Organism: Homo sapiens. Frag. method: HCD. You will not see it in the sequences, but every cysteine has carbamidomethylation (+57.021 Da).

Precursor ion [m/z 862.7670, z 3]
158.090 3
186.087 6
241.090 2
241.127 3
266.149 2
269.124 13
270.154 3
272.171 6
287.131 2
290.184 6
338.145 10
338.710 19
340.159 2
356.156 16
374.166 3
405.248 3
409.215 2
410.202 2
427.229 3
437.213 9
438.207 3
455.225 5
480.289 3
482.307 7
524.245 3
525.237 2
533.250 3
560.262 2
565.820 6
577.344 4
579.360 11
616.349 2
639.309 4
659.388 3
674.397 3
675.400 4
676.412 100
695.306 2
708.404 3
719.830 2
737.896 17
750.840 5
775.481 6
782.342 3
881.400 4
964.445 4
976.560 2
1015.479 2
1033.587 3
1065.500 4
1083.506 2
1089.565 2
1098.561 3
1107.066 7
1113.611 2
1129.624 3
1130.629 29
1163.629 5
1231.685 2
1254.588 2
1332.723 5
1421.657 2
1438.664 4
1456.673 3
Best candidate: NATSPPAGSNGNSVTTPGNSVPPPLPR (0.99)
Modifications: none
Explained intensity: 69%
Cleavages seen: 13 of 26
From protein: WD repeat-containing protein 20 (WDR20, Q8TBZ3)
Taxon: Homo sapiens
Observed mass: 2585.279 Da
Order not shown by the fragments: N1-A2, P5-A7, G8-V14, P17-G18, N19-S20, P24-L25, P26-R27
Marked peaks: {"a2": 158.090, "b2": 186.087, "PPA internal": 266.149, "b3-H2O": 269.124, "y2": 272.171, "b3": 287.131, "y5 2+": 290.184, "y6 2+": 338.710, "b4-H2O": 356.156, "b4": 374.166, "PPPL internal": 405.248, "PPAGS internal": 410.202, "PGNSV internal": 455.225, "y4": 482.307, "PPAGSN internal": 524.245, "y11 2+": 565.820, "y5": 579.360, "b7": 639.309, "y6-NH3": 659.388, "y6": 676.412, "y7": 775.481, "y9": 976.560, "y23-NH3 2+": 1098.561, "y23 2+": 1107.066, "y11-NH3": 1113.611, "y11": 1130.629, "y12": 1231.685, "y13": 1332.723, "b16-H2O": 1438.664, "b16": 1456.673}